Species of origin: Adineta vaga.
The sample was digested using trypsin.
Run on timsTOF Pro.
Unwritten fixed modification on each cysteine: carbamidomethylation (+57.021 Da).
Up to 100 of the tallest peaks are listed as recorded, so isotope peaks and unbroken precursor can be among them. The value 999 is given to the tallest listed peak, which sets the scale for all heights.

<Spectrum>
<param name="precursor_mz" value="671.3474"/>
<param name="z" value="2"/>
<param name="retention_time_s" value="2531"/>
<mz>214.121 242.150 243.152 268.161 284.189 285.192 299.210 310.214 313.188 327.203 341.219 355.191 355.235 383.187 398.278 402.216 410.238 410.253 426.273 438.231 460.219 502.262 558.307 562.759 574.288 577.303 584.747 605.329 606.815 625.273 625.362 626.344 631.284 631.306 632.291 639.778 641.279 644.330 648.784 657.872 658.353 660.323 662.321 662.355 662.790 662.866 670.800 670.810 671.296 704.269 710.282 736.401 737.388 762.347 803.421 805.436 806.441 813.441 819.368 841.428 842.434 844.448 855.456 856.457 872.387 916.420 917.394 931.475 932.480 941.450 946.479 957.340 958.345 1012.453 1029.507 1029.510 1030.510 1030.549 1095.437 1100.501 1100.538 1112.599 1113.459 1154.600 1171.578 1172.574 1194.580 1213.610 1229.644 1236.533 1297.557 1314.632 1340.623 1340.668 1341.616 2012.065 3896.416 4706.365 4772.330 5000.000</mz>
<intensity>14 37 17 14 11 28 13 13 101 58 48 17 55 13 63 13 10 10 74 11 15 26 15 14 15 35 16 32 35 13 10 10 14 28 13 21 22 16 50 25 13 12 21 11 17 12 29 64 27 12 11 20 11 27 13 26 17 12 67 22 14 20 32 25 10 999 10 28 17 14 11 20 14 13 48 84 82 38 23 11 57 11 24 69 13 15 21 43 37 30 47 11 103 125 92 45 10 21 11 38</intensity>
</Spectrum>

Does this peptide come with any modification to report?
No, none.

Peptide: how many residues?
13 residues long.

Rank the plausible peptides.
VAAALPGMETPER 99%

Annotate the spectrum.
- 214.121: int. AAA
- 242.150: b3
- 285.192: a4
- 313.188: b4
- 327.203: int. AAAL
- 398.278: a5
- 426.273: b5
- 502.262: y4
- 631.306: y5
- 762.347: y6
- 819.368: y7
- 916.420: y8
- 1029.507: y9
- 1100.538: y10
- 1171.578: y11
- 1172.574: y11+i
Probably mixed in: NPVVQGGQLWSR (2+, m/z 670.86): b4 410.238, y7 803.421, y8 931.475, y9 1030.549